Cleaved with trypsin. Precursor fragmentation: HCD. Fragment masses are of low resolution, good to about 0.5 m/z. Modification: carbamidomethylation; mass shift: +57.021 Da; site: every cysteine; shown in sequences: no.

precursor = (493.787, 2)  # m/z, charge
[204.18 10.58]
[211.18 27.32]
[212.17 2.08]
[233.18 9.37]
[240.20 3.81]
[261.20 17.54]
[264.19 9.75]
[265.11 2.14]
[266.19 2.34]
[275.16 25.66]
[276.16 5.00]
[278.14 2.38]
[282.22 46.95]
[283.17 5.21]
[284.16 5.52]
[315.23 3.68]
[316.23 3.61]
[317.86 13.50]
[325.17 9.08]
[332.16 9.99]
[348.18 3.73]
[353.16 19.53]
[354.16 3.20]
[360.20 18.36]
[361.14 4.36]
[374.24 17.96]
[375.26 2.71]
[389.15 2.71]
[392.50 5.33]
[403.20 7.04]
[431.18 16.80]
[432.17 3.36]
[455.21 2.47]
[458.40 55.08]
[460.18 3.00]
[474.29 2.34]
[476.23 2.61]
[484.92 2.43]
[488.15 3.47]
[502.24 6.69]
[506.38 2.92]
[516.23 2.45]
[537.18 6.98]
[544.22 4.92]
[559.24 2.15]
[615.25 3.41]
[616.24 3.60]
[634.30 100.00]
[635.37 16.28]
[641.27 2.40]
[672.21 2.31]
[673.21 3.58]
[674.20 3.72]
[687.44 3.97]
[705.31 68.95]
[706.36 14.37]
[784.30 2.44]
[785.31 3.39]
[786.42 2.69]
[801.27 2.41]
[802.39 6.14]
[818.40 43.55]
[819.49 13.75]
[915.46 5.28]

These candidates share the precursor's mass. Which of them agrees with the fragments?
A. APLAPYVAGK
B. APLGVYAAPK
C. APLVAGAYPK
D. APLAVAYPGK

The peptide is APLAPYVAGK (A). b and y ion matches: 12 for A, 10 for B, 6 for C and 9 for D.

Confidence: 0.99
Fragment assignments:
mz,ion
634.30,y6
705.31,y7
458.40,y9^2+
282.22,b3
818.40,y8
275.16,y3
353.16,b4
374.24,y4
635.37,y6 M+1
706.36,y7 M+1
819.49,y8 M+1
317.86,y6^2+
204.18,y2
264.19,b3-H2O
325.17,a4
537.18,y5
915.46,y9
354.16,b4 M+1
375.26,y4 M+1